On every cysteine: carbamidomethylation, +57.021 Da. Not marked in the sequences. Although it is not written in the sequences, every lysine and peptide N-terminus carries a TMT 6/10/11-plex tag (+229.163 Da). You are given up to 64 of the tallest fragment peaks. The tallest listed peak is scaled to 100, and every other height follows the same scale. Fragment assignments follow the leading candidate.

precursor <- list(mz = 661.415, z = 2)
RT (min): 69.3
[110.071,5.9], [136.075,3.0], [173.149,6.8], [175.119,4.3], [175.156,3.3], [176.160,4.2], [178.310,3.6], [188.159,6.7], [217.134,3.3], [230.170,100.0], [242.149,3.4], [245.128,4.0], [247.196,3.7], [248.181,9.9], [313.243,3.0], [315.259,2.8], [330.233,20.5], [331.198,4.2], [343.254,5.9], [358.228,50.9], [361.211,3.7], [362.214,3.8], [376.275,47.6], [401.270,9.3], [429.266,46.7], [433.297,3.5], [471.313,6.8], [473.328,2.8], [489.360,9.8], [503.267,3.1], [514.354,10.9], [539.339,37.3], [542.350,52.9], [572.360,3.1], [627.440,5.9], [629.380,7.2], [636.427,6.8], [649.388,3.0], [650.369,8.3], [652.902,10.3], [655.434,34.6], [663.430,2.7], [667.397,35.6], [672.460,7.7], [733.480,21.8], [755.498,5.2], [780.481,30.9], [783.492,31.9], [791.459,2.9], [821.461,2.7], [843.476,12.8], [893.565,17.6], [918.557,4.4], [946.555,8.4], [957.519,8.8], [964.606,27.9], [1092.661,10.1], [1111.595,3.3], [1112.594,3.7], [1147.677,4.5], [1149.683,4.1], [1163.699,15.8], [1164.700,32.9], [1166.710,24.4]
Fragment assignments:
whole tag	230.170
b3	542.350
b1	358.228
y1	376.275
b2	429.266
y2	539.339
y3	667.397
b4	655.434
b5	783.492
y4	780.481
y6	964.606
a1	330.233
y5	893.565
a3	514.354
precursor-NH3 2+	652.902
a2	401.270
b6	946.555
y3-NH3	650.369
a4	627.440
a5	755.498
a6	918.557
internal LQ	242.149
immonium Y	136.075
y3-H2O	649.388
Ranking: {"QALLQYK": "99%"}
Modified residues: only the fixed ones
Monoisotopic mass: 1320.8171 Da
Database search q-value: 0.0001
Protein match: Peptidyl-prolyl cis-trans isomerase FKBP4 (Fkbp4, P30416)
Location: 288-294
Observed mass: 1320.815 Da

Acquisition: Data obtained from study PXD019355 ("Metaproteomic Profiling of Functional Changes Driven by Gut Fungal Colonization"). Sample organism: Mus musculus. Experimental condition: material: jejunal tissue. Protease used: trypsin. Spectra from Orbitrap Fusion Lumos, fragmentation method HCD.